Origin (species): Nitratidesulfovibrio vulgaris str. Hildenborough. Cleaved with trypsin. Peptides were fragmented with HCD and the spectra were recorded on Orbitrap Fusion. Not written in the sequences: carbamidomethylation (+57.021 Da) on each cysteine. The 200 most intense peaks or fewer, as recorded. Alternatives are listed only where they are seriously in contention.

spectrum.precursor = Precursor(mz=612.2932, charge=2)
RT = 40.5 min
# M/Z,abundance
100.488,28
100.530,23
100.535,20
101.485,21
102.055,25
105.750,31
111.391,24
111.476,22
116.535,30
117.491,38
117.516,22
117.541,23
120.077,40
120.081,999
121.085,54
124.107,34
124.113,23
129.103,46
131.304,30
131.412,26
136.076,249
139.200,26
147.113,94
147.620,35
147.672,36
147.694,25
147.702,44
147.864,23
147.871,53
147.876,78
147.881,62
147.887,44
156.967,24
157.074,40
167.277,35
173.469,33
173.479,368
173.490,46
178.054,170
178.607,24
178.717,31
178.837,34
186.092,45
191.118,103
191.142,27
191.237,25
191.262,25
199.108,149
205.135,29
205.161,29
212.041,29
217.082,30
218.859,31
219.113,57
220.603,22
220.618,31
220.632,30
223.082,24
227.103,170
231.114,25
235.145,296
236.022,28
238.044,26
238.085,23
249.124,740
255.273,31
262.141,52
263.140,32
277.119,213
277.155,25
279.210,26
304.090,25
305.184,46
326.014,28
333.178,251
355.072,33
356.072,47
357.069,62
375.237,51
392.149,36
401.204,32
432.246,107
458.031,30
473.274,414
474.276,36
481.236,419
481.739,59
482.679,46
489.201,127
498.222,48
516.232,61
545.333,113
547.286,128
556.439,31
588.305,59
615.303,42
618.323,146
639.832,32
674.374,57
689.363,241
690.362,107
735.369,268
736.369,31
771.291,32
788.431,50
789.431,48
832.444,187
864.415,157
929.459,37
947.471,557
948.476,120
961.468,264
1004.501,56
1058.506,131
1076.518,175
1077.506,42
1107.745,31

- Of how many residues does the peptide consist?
  A total of 11 residues.

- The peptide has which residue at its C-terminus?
  Lysine [K].

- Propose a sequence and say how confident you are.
  #1 FEDGTELVADK: 0.99

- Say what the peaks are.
  147.113 (y1 +K); 262.141 (y2 +D); 333.178 (y3 +A); 432.246 (y4 +V); 545.333 (y5 +L); 674.374 (y6 +E); 832.444 (y8 +GT); 947.471 (y9 +D); 1076.518 (y10 +E); 277.119 (b2 +FE); 392.149 (b3 +D); 129.103 (y1-H2O); 929.459 (y9-H2O); 1058.506 (y10-H2O); 249.124 (a2); 401.204 (internal GTEL); 102.055 (Imm-E); 120.081 (Imm-F); 121.085 (Imm-F M+1); 948.476 (y9 M+1)
Probable second peptide in the scan: FATDVAAGDLSR, charge 2, m/z 611.81; its peaks: 219.113 (b2); 375.237 (y3); 547.286 (y5); 618.323 (y6); 689.363 (y7); 788.431 (y8); 961.468 (b10); 1004.501 (y10)